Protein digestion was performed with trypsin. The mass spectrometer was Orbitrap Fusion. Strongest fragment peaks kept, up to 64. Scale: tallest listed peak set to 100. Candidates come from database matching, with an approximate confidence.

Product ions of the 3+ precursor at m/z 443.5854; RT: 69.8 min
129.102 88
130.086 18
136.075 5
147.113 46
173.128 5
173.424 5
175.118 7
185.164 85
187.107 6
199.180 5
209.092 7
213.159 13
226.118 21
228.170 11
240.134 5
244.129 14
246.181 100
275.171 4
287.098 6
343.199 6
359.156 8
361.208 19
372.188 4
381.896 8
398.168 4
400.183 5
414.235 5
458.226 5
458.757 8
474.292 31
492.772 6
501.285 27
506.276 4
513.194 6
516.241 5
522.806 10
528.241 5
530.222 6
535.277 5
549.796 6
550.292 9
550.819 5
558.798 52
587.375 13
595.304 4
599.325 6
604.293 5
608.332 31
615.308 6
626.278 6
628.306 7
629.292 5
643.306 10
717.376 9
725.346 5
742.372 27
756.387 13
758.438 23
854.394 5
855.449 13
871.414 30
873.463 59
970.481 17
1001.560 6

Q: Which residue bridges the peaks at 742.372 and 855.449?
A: The separation is 113.077, consistent with leucine or isoleucine (L/I) at residue mass 113.084.

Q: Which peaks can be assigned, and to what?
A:
mz,ion
147.11,y1 +K
246.18,y2 +V
361.21,y3 +D
474.29,y4 +L
587.38,y5 +I
758.44,y7 +GN
873.46,y8 +D
1001.56,y9 +K
501.29,y9++
558.80,y10++ +D
608.33,y11++ +V
213.16,b2 +LV
742.37,b7
855.45,b8 +I
129.10,y1-H2O
130.09,y1-NH3
228.17,y2-H2O
343.20,y3-H2O
492.77,y9-NH3++
549.80,y10-H2O++
599.33,y11-H2O++
725.35,b7-NH3
185.16,a2
244.13,int DK
287.10,int DGN
359.16,int DKD
400.18,int DGNI
458.23,int VDKD

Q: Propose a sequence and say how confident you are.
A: LVDKDGNILDVK, probability 99%

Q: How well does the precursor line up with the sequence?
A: Theoretical m/z = 443.5855, thus error = -0.3 ppm.

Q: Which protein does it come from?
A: Oleate hydratase (WMQ36_01960, A0ABV1D015, Enterocloster hominis), residues 157 to 168.

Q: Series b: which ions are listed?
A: b2, b7 and b8.

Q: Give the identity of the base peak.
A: m/z 246.181 is due to y2, that is, the last 2 residues (VK), charge 1+.